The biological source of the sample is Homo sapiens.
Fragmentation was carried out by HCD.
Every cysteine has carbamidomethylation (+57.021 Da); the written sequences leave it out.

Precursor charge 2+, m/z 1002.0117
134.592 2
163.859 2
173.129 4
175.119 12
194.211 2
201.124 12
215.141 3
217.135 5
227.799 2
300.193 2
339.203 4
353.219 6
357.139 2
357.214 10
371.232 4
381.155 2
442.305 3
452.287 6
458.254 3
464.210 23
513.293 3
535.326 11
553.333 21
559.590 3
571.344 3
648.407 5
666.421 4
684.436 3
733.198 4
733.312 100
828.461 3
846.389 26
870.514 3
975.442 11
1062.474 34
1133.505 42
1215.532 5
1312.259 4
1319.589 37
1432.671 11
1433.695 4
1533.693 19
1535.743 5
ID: TVVGITLWASEIPGDSSDR
How sure: very strong
Mass error: +4.0 ppm; Share of listed intensity explained: 80%; Bonds covered: 12 of 18; From protein: Substance-P receptor (TACR1, P25103); Species: Homo sapiens
Peak annotations: a2+ at 173.129 | y1+ at 175.119 | b2+ at 201.124 | internal-IT at 215.141 | b3+ at 300.193 | b4-H2O+ at 339.203 | internal-PGDS at 357.139 | b4+ at 357.214 | internal-VGIT at 371.232 | b5-H2O+ at 452.287 | y4+ at 464.210 | b6-H2O+ at 553.333 | b6+ at 571.344 | b7-H2O+ at 666.421 | b7+ at 684.436 | y7+ at 733.312 | y8+ at 846.389 | b8+ at 870.514 | y9+ at 975.442 | y10+ at 1062.474 | y11+ at 1133.505 | y12+ at 1319.589 | y13+ at 1432.671